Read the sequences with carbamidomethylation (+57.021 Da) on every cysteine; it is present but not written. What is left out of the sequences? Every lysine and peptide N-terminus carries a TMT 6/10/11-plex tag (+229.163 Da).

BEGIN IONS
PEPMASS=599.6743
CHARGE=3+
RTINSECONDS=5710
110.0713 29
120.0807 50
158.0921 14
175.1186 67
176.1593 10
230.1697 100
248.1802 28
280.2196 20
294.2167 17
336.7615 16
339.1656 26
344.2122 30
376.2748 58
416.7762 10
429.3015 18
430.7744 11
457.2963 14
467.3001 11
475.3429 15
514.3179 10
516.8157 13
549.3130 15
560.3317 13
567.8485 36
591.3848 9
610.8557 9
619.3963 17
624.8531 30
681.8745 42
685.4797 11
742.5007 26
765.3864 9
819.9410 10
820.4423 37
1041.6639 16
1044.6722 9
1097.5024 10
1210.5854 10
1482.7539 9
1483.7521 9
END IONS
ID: KICTASENFLR, 99%
Calculated monoisotopic mass: 1796.0020 Da
Precursor error: -0.5 ppm
Cleavages seen: 8 of 10
Protein's organism: Mus musculus
Precursor neutral mass: 1796.001 Da
Fragment annotation: 175.1186 (y1), 549.3130 (y4), 765.3864 (y6), 1097.5024 (y9), 1210.5854 (y10), 294.2167 (b1²⁺), 430.7744 (b3²⁺), 516.8157 (b5²⁺), 560.3317 (b6²⁺), 624.8531 (b7²⁺), 681.8745 (b8²⁺), 158.0921 (y1-NH3), 120.0807 (imm(F)), 230.1697 (whole tag)

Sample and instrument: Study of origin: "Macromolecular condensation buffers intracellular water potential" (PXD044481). Organism: Mus musculus. Sample details: material: primary lung fibroblasts; tmt channels: control, hypoosmotic, hyperosmotic, low temperature, high temperature (duplicates) mixed in one run. Peptides were produced with trypsin as the protease. For these measurements the instrument was Q Exactive and fragmentation was done by HCD.